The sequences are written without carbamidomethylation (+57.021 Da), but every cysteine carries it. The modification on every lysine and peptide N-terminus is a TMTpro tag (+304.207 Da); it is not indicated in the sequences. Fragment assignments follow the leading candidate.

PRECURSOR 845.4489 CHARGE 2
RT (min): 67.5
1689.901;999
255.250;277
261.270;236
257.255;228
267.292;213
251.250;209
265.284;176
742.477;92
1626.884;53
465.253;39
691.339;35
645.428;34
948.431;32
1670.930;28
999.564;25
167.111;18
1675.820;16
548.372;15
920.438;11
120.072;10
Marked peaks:
  465.253 b1
  548.372 y2
  645.428 y3
  691.339 b3
  742.477 y4
  948.431 b5
  999.564 y6
  1689.901 p
Ranking: {"CPEPCPPPK": 0.90}
Bonds covered: 5 of 8 | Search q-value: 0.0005 | Order taken from the database: P2-E3, P4-C5, P8-K9

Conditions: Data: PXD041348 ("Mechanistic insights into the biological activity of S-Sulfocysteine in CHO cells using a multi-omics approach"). The origin of the sample is Cricetulus griseus. Experimental condition: run type: fraction series; strain: CHO-K1 GS; material: cells; extract: tryptic peptides, high pH reversed-phase fraction; fraction: fraction 3. The proteins had been digested by trypsin. Measurements were performed with timsTOF Pro as the instrument.